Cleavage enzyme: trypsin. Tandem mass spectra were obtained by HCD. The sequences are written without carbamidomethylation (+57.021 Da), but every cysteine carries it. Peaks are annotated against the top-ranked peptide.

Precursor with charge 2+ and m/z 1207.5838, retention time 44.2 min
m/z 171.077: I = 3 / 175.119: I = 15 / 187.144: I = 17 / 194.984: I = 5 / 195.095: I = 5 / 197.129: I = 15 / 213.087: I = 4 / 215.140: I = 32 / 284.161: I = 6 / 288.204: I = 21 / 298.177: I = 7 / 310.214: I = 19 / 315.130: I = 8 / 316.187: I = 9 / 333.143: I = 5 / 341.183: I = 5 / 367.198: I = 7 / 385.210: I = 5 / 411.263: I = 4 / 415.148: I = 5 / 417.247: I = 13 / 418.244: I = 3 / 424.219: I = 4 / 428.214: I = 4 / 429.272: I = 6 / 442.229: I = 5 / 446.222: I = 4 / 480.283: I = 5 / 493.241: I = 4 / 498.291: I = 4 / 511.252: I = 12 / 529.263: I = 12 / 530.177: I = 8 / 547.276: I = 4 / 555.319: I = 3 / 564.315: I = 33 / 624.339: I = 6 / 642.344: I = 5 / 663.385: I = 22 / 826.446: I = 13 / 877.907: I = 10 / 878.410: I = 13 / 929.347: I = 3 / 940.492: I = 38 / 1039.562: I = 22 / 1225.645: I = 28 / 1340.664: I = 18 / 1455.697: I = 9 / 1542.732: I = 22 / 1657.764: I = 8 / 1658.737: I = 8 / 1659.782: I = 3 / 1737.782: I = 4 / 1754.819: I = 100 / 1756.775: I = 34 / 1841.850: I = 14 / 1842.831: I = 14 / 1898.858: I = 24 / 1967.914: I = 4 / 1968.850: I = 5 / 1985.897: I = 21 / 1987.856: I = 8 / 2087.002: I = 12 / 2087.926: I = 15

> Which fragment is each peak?
y1 +R	175.119
y2 +L	288.204
y3 +E	417.247
y4 +F	564.315
y5 +V	663.385
y6 +Y	826.446
y7 +N	940.492
y8 +V	1039.562
y9 +W	1225.645
y10 +D	1340.664
y11 +D	1455.697
y12 +S	1542.732
y13 +D	1657.764
y14 +P	1754.819
y14 2+	877.907
y15 +S	1841.850
y16 +G	1898.858
y17 +S	1985.897
b2 +IT	215.140
b4 +IT	429.272
y14-NH3	1737.782
b2-H2O	197.129
b3-H2O	310.214
b4-H2O	411.263
b5-H2O	498.291
b6-H2O	555.319
b7-H2O	642.344
a2	187.144
internal PD	213.087
internal TIT-H2O	298.177
internal TIT	316.187
internal TSGS	333.143
internal PDSD	415.148
internal PDSDD	530.177
y14 2+ 13C	878.410

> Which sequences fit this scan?
ITITSGSPDSDDWVNYVFELR [99%]